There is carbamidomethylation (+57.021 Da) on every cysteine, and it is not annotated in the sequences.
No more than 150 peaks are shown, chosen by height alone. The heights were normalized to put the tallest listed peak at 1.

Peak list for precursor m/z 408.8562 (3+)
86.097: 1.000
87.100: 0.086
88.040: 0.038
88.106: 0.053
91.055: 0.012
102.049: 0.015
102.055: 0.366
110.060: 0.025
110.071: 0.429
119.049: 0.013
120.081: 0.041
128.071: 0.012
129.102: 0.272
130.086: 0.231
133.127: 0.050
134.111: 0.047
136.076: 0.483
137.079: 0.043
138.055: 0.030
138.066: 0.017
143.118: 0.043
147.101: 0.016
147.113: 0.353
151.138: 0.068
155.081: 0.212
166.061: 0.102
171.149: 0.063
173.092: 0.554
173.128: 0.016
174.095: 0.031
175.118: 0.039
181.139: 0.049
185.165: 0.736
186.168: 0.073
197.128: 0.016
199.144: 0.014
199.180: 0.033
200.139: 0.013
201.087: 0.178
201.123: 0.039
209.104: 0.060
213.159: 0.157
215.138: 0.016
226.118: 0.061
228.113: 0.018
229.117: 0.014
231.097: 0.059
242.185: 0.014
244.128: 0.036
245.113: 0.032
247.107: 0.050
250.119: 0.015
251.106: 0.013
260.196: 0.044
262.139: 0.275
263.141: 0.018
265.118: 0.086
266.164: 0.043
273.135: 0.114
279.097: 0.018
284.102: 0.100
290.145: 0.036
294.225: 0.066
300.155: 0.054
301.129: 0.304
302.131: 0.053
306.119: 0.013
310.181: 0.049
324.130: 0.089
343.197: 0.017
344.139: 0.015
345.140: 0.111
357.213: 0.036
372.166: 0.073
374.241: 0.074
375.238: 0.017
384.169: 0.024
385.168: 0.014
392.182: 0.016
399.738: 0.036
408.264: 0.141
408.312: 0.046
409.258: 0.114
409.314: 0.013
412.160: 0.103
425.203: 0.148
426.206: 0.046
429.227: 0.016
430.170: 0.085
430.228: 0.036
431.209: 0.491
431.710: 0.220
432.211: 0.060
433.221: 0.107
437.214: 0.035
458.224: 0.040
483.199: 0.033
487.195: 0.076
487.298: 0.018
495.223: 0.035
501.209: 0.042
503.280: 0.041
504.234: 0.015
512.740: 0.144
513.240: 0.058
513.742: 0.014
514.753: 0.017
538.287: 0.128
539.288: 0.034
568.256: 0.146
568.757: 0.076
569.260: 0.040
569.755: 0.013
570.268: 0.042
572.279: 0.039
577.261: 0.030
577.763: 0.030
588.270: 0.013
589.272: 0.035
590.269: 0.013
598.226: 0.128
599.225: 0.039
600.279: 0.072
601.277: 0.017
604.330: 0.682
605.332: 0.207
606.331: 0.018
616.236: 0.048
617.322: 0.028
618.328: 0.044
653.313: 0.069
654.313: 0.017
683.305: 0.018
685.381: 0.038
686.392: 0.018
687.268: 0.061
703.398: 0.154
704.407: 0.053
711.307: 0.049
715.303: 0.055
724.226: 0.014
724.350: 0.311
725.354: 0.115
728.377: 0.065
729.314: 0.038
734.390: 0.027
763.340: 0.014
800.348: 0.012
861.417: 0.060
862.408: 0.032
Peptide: AEYHADIYDK
Confidence: firm
Modified residues: none
Monoisotopic mass: 1223.5459 Da
Precursor error: +0.7 ppm
Explained intensity: 59%
Cleavages seen: 9 of 9
Protein match: 14 kDa phosphohistidine phosphatase (PHPT1, Q9NRX4)
Location: 50-59
Taxon: Homo sapiens
Neutral mass: 1223.547 Da
Fragment matches:
L/I immonium 86.10
a2 173.09
y7++ 431.21
Y immonium 136.08
H immonium 110.07
E immonium 102.06
y1 147.11
y6 724.35
YH internal 301.13
y2 262.14
y1-H2O 129.10
y1-NH3 130.09
y7++ isotope 431.71
b2 201.09
y3 425.20
y9-H2O++ 568.26
y8++ 512.74
y4 538.29
y6 isotope 725.35
YH-CO internal 273.14
EYH-H2O internal 412.16
HAD internal 324.13
L/I immonium isotope 87.10
EYH internal 430.17
YHAD internal 487.20
y9-H2O++ isotope 568.76
YHA internal 372.17
y5 653.31
b6 687.27
HA internal 209.10
y7++ 2nd isotope 432.21
y7 861.42
y8++ isotope 513.24
ADI internal 300.16
YH internal isotope 302.13
y3 isotope 426.21
Y immonium isotope 137.08
b4 501.21
y9-H2O++ 2nd isotope 569.26
DI-CO internal 201.12
D immonium 88.04
y2-H2O 244.13
HADI internal 437.21
y4 isotope 539.29
b4-H2O 483.20
y2-NH3 245.11
a2 isotope 174.10
y9++ isotope 577.76
y9++ 577.26
y2 isotope 263.14
YD internal 279.10
y5 isotope 654.31
DIY internal 392.18
b6++ 344.14
DI internal 229.12
y8++ 2nd isotope 513.74
b4++ 251.11

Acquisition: The sample analysed here came from Homo sapiens. Experimental condition: strain: HCA2-hTert; material: primary fibroblasts; genotype: ATG5 knockout; treatment: heavy SILAC labeling (13C6 Arg, 13C6 Lys); time: 4 days of labeling; medium: SILAC MEM with 15% dialyzed FBS; setting: confluent quiescent culture; fraction: 2. Frag. method: HCD.